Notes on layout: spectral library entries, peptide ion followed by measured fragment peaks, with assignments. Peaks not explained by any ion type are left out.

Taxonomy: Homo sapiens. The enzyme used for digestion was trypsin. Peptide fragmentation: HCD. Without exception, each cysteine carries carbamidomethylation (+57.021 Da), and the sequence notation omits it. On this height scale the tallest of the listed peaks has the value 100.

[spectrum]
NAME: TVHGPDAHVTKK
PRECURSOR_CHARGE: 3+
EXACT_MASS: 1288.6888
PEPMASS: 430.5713
         m/z    Rel. Int.          Ion
======================================
     110.072          100       imm. H
     129.102           74        y1-18
     130.087           21        y1-17
     147.113           28           y1
     173.129           82           a2
     201.123           10           b2
     275.207            8           y2
     306.695            9        y5^2+
     338.181           17           b3
     342.214           21        y6^2+
     363.865           45       y10^3+
     376.256           11           y3
     407.166           16 internal HGPD
     476.764           24        y9^2+
     545.290           29       y10^2+
     607.284           10           b6
     678.316            9           b7
     895.487            6           y8
     952.517            8           y9
Reliability: high, 99%

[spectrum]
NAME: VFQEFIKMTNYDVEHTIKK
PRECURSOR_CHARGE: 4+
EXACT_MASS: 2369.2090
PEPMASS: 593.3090
         m/z    Rel. Int.          Ion
======================================
     110.071            8       imm. H
     120.081          100       imm. F
     129.102           52        y1-18
     130.086           11        y1-17
     136.076           17       imm. Y
     147.113           14           y1
     219.149           47           a2
     247.144            7           b2
     275.207            6           y2
     427.758            6        y7^2+
     485.274            3        y8^2+
     622.996            4       y15^3+
     626.393            3           y5
     666.007            8       y16^3+
     674.341           11       y11^2+
     708.694            9       y17^3+
     739.859            7       y12^2+
     755.438            3           y6
     757.718           14       y18^3+
     803.909            8       y13^2+
     969.534            3           y8
     989.993            3    y16-17^2+
     998.514            4       y16^2+
Reliability: high, 99%

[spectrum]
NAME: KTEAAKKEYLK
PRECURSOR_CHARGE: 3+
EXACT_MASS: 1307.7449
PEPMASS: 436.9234
         m/z    Rel. Int.          Ion
======================================
     129.103          100        y1-18
     130.086           26        y1-17
     136.076            7       imm. Y
     147.113           32           y1
     302.137            4 internal TEA
     332.190            4     y5-17^2+
     423.263            4           y3
     431.247           46   prec-17^3+
     431.582           53 prec-17^3+ isotope
     475.786            9        y8^2+
     531.802            4     y9-17^2+
     534.288            4        y4-18
     540.310            7        y9^2+
     540.811            8 y9^2+ isotope
     552.301           10           y4
     581.824           10       b10^2+
     590.832           49       y10^2+
     680.394            7           y5
Reliability: high, 99%

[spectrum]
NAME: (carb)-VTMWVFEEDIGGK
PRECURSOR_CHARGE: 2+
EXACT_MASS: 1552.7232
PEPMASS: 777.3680
         m/z    Rel. Int.          Ion
======================================
     120.080           43       imm. F
     129.102           31        y1-18
     130.086           13        y1-17
     147.112           19           y1
     159.091           20       imm. W
     186.123            6        y2-18
     201.122           34 internal DI-28
     204.134           21           y2
     226.118            8        b2-18
     229.118            8  internal DI
     247.143            7  internal VF
     249.122           19 internal FE-28
     258.159           24 internal WV-28
     261.155           85           y3
     277.118           35  internal FE
     286.153           16  internal WV
     357.158          100        b3-18
     374.119           20 internal EED
     374.238           51           y4
     375.168           15           b3
     376.188            7 internal VFE
     406.160           11 internal FEE
     489.265           29           y5
     505.224            7 internal VFEE
     521.186           41 internal FEED
     561.246           10           b4
     600.298            9        y6-18
     618.307           35           y6
     747.350           21           y7
     894.418           79           y8
     993.485           50           y9
    1179.566           23          y10
Reliability: high, 99%

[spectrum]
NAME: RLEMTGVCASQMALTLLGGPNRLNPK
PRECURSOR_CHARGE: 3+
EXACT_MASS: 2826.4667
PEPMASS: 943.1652
         m/z    Rel. Int.          Ion
======================================
     101.072           13       imm. Q
     104.053           14       imm. M
     129.103           30        y1-18
     147.113           14           y1
     226.155           14        y2-18
     244.166          100           y2
     358.208           16           y3
     553.265           16       b10^2+
     608.286           13    b11-18^2+
     617.286           14       b11^2+
     682.810           26       b12^2+
     718.330           26       b13^2+
     718.829           26 b13^2+ isotope
     774.877           14       b14^2+
     787.417           30           b7
     816.391           34    b15-18^2+
     825.398           20       b15^2+
     825.894           22 b15^2+ isotope
     838.497           15           y7
     895.512           32           y8
     935.517           13        y9-17
     952.535           99           y9
    1018.476           15           b9
    1065.621           48          y10
    1178.710           22          y11
    1233.571           26          b11
    1235.645           14       b23^2+
    1279.749           41          y12
    1292.675           50       b24^2+
    1293.169           90 b24^2+ isotope
    1435.633           13          b13
Reliability: high, 99%